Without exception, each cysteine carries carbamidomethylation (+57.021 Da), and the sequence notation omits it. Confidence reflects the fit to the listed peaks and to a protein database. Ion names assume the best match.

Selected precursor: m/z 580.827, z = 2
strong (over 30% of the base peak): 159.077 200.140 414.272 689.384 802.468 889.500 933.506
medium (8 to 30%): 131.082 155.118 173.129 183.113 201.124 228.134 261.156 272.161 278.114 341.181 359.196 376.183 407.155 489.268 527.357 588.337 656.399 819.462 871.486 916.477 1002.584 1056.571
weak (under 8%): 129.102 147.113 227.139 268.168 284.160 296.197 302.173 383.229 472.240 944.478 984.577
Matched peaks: {"y1": 147.11, "y2": 261.16, "y3": 376.18, "y4": 489.27, "y5": 588.34, "y6": 689.38, "y7": 802.47, "y8": 889.50, "y9": 1002.58, "b2": 159.08, "b3": 272.16, "b4": 359.20, "y1-H2O": 129.10, "y4-NH3": 472.24, "y8-H2O": 871.49, "y9-H2O": 984.58, "b4-H2O": 341.18, "a2": 131.08, "int. LS-CO": 173.13, "int. LS-H2O": 183.11, "int. LS": 201.12, "int. SLT-H2O": 284.16, "int. SLT": 302.17}
Proposed sequence: SALSLTVLDNK
P(correct): 99%
Modified residues: none
Molecular formula: C50H89N13O18
Matched intensity: 55%
Bond coverage: 9 of 10

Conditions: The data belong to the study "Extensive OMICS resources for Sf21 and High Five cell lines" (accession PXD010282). The study covers Spodoptera frugiperda and Trichoplusia ni. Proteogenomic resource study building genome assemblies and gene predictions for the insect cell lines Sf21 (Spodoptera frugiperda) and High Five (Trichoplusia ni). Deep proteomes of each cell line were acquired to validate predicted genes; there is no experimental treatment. The protease here was trypsin. Peaks come from MaxQuant's processed lists, in which most multiply charged fragments are given as 1+.